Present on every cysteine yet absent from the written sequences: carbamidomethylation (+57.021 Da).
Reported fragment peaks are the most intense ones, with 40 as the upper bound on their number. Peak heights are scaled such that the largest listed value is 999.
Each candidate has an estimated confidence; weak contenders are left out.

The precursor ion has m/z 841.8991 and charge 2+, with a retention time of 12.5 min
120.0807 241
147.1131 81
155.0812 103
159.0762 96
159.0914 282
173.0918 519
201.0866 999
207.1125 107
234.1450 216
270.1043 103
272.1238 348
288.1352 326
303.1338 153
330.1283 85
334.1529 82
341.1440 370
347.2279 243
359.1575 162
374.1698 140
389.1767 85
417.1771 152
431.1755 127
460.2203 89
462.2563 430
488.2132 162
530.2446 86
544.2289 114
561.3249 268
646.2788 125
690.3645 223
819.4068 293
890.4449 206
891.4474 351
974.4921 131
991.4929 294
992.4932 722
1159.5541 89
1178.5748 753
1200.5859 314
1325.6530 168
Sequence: AEASFWTAEEVDLSK
Estimated probability: 99%
Modified residues: none | Molecular formula: C75H111N17O27 | Theoretical neutral mass: 1681.7835 Da | Precursor neutral mass: 1681.784 Da | Order taken from the database: A1-E2, F5-W6
Peak labels: 120.08 [immonium F], 147.11 [y1], 159.08 [internal-AS], 159.09 [immonium W], 173.09 [a2], 201.09 [b2], 234.15 [y2], 272.12 [b3], 288.14 [internal-WT], 330.13 [internal-AEE], 334.15 [internal-FW], 341.14 [b4-H2O], 347.23 [y3], 359.16 [b4], 431.18 [internal-TAEE], 462.26 [y4], 488.21 [b5-H2O], 561.32 [y5], 690.36 [y6], 819.41 [y7], 890.44 [y8], 991.49 [y9], 1159.55 [y10-H2O]

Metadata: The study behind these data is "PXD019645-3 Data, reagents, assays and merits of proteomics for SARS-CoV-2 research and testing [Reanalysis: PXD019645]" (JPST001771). The sample: material: cells. For digestion, trypsin was used. Spectra from Orbitrap Fusion Lumos.